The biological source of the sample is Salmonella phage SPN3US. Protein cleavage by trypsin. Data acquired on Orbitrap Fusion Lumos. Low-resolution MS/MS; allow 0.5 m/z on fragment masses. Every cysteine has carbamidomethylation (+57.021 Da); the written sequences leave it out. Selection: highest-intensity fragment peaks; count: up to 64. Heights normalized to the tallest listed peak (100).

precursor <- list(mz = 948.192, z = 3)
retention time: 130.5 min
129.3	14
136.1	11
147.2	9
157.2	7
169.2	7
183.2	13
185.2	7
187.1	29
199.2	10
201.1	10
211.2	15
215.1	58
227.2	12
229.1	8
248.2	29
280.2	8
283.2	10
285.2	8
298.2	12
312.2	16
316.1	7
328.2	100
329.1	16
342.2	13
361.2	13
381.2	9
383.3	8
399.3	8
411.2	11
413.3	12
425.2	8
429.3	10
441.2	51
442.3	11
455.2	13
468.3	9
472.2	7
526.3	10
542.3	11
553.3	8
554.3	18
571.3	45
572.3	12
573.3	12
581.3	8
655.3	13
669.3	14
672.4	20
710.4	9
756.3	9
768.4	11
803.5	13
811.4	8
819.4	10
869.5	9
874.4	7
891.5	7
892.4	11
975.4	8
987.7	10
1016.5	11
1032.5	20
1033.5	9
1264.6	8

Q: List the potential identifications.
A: DVLLLDVTPLSLGIETMGGVM[Oxidation]TPLITK, 85%; alternatively DVLLLDVTPLSLGIETM[Oxidation]GGVMTPLITK, 15%
These differ only in where the modification sits.

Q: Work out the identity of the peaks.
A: y1 (147.2), y2 (248.2), y3 (361.2), y5 (571.3), y6 (672.4), y7 (819.4), y9 (975.4), y10 (1032.5), y12 (1264.6), y19++ (987.7), b2 (215.1), b3 (328.2), b4 (441.2), b5 (554.3), b6 (669.3), b7 (768.4), b8 (869.5), y5-H2O (553.3), y6-NH3 (655.3), a2 (187.1), a4 (413.3), a5 (526.3), b4 13C (442.3), y5 13C (572.3), y10 13C (1033.5)

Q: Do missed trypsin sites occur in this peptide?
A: Zero.

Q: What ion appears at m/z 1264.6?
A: Identity of m/z 1264.6: y12 - the last 12 residues (TMGGVMTPLITK), charge 1+.

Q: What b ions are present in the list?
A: b2, b3, b4, b5, b6, b7 and b8.

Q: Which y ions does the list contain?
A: y1, y2, y3, y5, y6, y7, y9, y10, y12 and y19.